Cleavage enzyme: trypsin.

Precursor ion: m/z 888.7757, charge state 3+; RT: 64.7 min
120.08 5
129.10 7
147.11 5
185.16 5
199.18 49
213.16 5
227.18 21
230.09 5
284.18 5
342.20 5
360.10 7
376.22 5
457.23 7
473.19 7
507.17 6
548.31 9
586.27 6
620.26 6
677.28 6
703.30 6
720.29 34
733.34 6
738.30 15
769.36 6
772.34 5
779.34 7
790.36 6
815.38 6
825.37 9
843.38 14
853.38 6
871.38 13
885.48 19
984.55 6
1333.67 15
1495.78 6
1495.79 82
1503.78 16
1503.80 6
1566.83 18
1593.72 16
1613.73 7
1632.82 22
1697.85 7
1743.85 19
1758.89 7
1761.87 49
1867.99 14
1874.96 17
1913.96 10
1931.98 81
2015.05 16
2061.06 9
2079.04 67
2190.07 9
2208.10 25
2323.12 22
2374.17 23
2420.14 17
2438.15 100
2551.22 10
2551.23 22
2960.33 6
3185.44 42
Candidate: IIN(+0.98)DEFGIEEGLM(+15.99)TTVHSITATQK (prob. 0.99)
Calculated mass: 2663.3000 Da | Matched intensity: 64% | Backbone bonds with an ion: 16 of 23 | Stretches of unproven order: G11-L12, M13-T15, H17-I19, T20-A21, T22-Q23
Fragment matches: 120.08 = immonium F, 129.10 = y1-18, 147.11 = y1, 199.18 = a2, 227.18 = b2, 342.20 = b3, 360.10 = internal-N(+0.98)DE, 376.22 = y3, 457.23 = b4, 473.19 = internal-IN(+0.98)DE, 507.17 = internal-N(+0.98)DEF, 548.31 = y5, 586.27 = b5, 733.34 = b6, 772.34 = b7-18, 790.36 = b7, 885.48 = y8, 984.55 = y9, 1333.67 = y12, 1503.78 = y14, 1632.82 = y15, 1743.85 = y16-18, 1761.87 = y16, 1867.99 = y18-64, 1874.96 = y17, 1913.96 = y18-18, 1931.98 = y18, 2015.05 = y19-64, 2061.06 = y19-18, 2079.04 = y19, 2190.07 = y20-18, 2208.10 = y20, 2323.12 = y21, 2420.14 = y22-18, 2438.15 = y22, 2551.22 = y23